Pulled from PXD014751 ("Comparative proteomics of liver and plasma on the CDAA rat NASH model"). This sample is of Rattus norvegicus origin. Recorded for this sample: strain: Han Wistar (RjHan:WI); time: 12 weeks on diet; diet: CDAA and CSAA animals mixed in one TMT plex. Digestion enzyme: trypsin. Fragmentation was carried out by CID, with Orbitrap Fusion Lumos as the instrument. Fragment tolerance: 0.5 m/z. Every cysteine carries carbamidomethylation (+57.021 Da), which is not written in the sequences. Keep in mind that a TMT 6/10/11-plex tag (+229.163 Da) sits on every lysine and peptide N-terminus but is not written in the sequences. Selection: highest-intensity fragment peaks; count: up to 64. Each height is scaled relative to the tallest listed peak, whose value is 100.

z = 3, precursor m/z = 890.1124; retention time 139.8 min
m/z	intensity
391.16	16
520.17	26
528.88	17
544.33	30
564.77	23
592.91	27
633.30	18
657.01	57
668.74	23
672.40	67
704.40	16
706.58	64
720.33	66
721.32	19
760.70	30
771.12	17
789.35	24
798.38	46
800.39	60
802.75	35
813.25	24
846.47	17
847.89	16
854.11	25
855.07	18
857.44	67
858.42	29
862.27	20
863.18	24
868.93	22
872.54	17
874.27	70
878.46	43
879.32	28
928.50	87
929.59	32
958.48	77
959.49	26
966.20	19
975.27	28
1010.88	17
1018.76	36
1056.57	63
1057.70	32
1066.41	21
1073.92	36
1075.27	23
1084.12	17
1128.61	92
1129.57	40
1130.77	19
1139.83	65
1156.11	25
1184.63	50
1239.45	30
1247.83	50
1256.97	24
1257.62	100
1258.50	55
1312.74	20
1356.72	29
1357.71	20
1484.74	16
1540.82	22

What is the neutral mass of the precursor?
From (m/z − 1.00728) × 3 we get 2667.315 Da.

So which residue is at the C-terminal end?
Arginine (R)

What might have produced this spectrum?
QWQQQQQQVEGLTHSLESER, firm, 99%

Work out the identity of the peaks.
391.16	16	y3
520.17	26	y4
528.88	17	b6++
544.33	30	b2
564.77	23	y10++
592.91	27	b7++
633.30	18	y5
657.01	57	none
668.74	23	none
672.40	67	b3
704.40	16	none
706.58	64	none
720.33	66	y6
721.32	19	y6 iso1
760.70	30	none
771.12	17	b10++ or y19+++
789.35	24	none
798.38	46	none
800.39	60	b4
802.75	35	none
813.25	24	none
846.47	17	none
847.89	16	none
854.11	25	none
855.07	18	none
857.44	67	y7
858.42	29	y7 iso1
862.27	20	none
863.18	24	none
868.93	22	none
872.54	17	none
874.27	70	none
878.46	43	none
879.32	28	none
928.50	87	b5
929.59	32	b5 iso1
958.48	77	y8
959.49	26	y8 iso1
966.20	19	b14-H2O++
975.27	28	b14++
1010.88	17	none
1018.76	36	b15++
1056.57	63	b6
1057.70	32	b6 iso1
1066.41	21	none
1073.92	36	none
1075.27	23	b16++
1084.12	17	none
1128.61	92	y10
1129.57	40	y10 iso1
1130.77	19	none
1139.83	65	b17++
1156.11	25	y19++
1184.63	50	b7
1239.45	30	none
1247.83	50	b19++
1256.97	24	none
1257.62	100	y11
1258.50	55	y11 iso1
1312.74	20	b8
1356.72	29	y12
1357.71	20	y12 iso1
1484.74	16	y13
1540.82	22	b10

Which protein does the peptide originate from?
Nuclear mitotic apparatus protein 1 (Numa1, F1LW91), residues 1129 to 1148.